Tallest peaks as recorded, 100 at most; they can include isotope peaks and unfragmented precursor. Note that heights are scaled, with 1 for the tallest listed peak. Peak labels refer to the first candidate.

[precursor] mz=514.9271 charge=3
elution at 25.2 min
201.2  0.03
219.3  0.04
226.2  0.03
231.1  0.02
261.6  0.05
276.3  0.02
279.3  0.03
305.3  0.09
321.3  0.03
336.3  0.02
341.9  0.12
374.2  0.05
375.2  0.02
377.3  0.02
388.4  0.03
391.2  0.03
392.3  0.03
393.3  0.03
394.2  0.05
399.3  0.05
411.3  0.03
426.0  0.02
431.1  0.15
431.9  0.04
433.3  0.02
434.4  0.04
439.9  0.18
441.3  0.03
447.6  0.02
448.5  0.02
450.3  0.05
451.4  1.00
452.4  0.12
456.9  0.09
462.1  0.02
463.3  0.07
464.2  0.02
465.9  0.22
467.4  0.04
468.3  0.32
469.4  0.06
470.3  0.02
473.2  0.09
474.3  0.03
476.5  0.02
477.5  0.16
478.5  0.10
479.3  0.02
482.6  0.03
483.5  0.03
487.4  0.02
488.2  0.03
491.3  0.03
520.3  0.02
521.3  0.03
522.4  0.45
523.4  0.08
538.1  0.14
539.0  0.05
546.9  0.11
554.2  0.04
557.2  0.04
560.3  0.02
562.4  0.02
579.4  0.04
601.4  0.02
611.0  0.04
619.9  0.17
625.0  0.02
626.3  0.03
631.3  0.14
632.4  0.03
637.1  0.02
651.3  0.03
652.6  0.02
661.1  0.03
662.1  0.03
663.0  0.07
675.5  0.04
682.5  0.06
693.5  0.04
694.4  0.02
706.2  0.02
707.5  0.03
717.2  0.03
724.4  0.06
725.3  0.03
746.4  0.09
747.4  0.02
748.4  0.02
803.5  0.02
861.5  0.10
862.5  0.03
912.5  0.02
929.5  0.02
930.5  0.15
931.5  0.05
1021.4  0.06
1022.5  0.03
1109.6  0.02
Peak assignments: {"451.4": "y1 +K(+304.21)", "522.4": "y2 +A", "682.5": "y3 +C(+57.02)", "341.9": "y3(2+)", "399.3": "y4(2+) +D", "912.5": "y5 +D", "456.9": "y5(2+)", "468.3": "b1 +(+304.21)-Y", "631.3": "b2 +Y", "746.4": "b3 +D", "861.5": "b4 +D", "431.1": "b4(2+)", "1021.4": "b5 +C(+57.02)", "546.9": "b6(2+) +A", "434.4": "y1-NH3", "538.1": "y6(2+) or b6-H2O(2+)", "452.4": "y1 M+1", "469.4": "b1 M+1", "523.4": "y2 M+1", "632.4": "b2 M+1", "747.4": "b3 M+1", "862.5": "b4 M+1", "1022.5": "b5 M+1"}
Rank 1: (+304.21)-YYDDC(+57.02)AK(+304.21)
Estimated confidence: 99%
Other candidates: n/a
Modified residues: an iTRAQ 8-plex tag on the N-terminus, carbamidomethylation on C5 and an iTRAQ 8-plex tag on K7
Theoretical neutral mass: 1541.7646 Da
Precursor mass error: -3.3 ppm
Intensity explained: 51%
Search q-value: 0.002
Precursor neutral mass: 1541.759 Da
Residues whose order the peaks leave open: none

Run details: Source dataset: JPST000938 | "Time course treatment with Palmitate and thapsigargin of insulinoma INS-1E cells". The biological source of the sample is Rattus rattus. Recorded for this sample: material: INS-1E insulinoma cells; strain: INS-1E. The peptides result from digestion with trypsin. Note that the data were acquired on LTQ Orbitrap Velos with CID fragmentation. Low-resolution MS/MS; allow 0.5 m/z on fragment masses.